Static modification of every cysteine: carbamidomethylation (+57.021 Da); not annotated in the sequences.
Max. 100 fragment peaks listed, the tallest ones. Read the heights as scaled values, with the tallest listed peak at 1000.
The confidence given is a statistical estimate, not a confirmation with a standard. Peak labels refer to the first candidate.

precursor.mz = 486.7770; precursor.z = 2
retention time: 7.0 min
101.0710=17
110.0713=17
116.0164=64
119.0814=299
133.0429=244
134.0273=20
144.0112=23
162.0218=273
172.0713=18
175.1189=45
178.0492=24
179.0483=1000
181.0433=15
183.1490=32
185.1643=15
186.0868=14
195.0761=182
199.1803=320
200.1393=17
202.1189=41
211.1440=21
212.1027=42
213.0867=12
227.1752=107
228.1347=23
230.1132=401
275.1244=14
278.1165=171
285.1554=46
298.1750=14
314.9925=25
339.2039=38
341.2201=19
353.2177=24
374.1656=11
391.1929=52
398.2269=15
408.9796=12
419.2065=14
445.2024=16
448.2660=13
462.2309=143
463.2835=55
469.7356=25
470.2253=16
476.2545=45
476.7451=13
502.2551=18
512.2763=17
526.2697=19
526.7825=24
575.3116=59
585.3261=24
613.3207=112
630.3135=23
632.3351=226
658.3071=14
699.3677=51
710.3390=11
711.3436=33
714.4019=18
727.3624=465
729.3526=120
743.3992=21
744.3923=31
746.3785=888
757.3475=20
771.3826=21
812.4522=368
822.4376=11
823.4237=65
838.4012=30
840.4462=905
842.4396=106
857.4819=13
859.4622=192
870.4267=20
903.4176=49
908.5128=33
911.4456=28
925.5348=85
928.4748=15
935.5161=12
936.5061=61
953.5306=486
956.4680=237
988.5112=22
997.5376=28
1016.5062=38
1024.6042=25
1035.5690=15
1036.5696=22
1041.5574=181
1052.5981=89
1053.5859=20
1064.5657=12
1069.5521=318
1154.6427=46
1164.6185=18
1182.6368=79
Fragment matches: 175.1189 [y(1)], 391.1929 [y(3)], 462.2309 [y(4)], 575.3116 [y(5)], 632.3351 [y(6)], 746.3785 [y(7)], 859.4622 [y(8)], 227.1752 [b(2)], 341.2201 [b(3)], 374.1656 [y(3)-NH3], 445.2024 [y(4)-NH3], 729.3526 [y(7)-NH3], 842.4396 [y(8)-NH3], 199.1803 [a(2)], 285.1554 [int LNG]
Call: ILNGLASER [99%]
Modifications: none | Intensity explained: 24% | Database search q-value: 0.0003 | Residues the ladder does not order: S7-E8

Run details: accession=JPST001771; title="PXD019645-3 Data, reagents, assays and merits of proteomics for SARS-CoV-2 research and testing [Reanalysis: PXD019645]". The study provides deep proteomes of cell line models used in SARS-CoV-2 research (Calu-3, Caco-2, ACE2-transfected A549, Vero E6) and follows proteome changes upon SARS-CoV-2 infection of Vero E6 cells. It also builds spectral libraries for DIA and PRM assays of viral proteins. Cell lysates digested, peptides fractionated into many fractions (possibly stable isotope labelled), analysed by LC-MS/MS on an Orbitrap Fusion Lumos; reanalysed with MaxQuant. Experimental condition: material: cells. Proteolysis: trypsin. Analysis was carried out on Orbitrap Fusion Lumos.